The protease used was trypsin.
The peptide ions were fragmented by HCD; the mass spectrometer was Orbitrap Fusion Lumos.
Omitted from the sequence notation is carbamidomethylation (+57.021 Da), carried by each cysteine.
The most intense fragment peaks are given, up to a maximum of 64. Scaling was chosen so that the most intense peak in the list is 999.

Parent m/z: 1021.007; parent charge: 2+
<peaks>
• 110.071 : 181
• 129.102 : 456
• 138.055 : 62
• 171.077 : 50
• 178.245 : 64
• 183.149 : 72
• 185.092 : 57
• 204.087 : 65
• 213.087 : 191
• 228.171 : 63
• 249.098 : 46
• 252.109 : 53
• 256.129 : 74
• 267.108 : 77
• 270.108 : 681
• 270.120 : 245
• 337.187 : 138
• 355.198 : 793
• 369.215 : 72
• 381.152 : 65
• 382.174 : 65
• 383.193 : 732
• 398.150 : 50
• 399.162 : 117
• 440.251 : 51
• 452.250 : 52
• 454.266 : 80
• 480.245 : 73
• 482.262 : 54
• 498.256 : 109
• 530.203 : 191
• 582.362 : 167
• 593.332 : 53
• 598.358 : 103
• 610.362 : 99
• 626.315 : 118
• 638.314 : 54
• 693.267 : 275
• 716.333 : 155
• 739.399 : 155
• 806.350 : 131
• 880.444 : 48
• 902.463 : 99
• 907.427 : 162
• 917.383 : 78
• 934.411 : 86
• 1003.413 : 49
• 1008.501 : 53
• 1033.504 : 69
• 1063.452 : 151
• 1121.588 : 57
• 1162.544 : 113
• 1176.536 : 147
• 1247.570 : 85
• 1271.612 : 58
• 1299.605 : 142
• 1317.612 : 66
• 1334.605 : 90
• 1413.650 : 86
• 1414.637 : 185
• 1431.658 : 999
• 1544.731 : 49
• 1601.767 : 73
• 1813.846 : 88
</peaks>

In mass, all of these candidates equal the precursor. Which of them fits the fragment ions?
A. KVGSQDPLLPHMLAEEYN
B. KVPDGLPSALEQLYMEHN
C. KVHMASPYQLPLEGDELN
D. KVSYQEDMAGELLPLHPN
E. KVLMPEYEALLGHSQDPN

B fits best. Matched fragment ions of the b and y series: 3 for A, 19 for B, 3 for C, 3 for D and 3 for E.

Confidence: 99%
Labelled peaks:
m/z 110.07: Imm-H
m/z 185.09: internal PS
m/z 213.09: internal PD
m/z 228.17: b_2
m/z 249.10: internal EH-H2O
m/z 252.11: y_2-H2O
m/z 256.13: internal PSA
m/z 267.11: internal EH
m/z 270.11: internal PDG
m/z 270.12: y_2
m/z 355.20: internal GLPS
m/z 369.22: internal LPSA
m/z 381.15: y_3-H2O
m/z 383.19: internal PDGL
m/z 398.15: internal MEH
m/z 399.16: y_3
m/z 440.25: b_4
m/z 480.25: b_5-NH3
m/z 498.26: internal PSALE
m/z 530.20: y_4
m/z 582.36: a_6
m/z 593.33: b_6-NH3
m/z 610.36: b_6
m/z 626.32: internal PSALEQ
m/z 693.27: y_5
m/z 716.33: y_12++
m/z 806.35: y_6
m/z 907.43: y_16++
m/z 917.38: y_7-NH3
m/z 934.41: y_7
m/z 1063.45: y_8
m/z 1176.54: y_9
m/z 1247.57: y_10
m/z 1334.61: y_11
m/z 1413.65: y_12-H2O
m/z 1414.64: y_12-NH3
m/z 1431.66: y_12
m/z 1544.73: y_13
m/z 1601.77: y_14
m/z 1813.85: y_16